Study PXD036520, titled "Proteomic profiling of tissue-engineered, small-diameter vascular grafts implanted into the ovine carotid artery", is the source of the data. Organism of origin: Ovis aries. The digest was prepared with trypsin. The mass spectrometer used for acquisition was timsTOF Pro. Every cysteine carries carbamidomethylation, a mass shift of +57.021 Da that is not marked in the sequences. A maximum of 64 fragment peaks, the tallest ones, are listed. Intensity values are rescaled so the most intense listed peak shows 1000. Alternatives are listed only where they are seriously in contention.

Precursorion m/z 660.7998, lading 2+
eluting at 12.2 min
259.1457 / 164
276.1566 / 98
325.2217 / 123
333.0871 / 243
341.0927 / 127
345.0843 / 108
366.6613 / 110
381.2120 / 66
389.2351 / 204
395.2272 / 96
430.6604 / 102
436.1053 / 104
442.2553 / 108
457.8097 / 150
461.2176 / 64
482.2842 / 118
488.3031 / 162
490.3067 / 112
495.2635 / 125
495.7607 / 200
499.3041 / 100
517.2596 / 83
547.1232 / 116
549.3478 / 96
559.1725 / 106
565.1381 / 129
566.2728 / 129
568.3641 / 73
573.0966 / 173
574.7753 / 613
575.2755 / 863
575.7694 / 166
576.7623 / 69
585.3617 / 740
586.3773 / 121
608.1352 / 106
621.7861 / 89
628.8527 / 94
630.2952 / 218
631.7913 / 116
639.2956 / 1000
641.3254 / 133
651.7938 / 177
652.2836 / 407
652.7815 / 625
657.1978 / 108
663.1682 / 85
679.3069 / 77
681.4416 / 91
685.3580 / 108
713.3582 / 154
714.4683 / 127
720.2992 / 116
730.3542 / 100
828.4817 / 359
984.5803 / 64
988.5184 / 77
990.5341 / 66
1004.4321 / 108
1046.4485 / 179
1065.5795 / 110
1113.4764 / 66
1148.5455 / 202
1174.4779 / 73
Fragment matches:
ion	m/z
y2	276.1566
y3	389.2351
y4	488.3031
y5	585.3617
y7	828.4817
y8	988.5184
y9	1148.5455
y9^2	574.7753
b2	333.0871
b4	608.1352
b9	1174.4779
y9-NH3^2	566.2728
precursor-H2O^2	651.7938
precursor-NH3^2	652.2836
int(KPV)	325.2217
y9^2 iso1	575.2755
precursor-NH3^2 iso1	652.7815
Putative peptide: (carb)-ECCDKPVLEK
Reliability: highly likely
Modified residues: carbamylation on the N-terminus
Monoisotopic mass: 1319.5850 Da
Precursor mass error: +0.1 ppm
Intensity explained: 46%
Cleavages seen: 9 of 9
Precursor neutral mass: 1319.585 Da
Residues the ladder does not order: none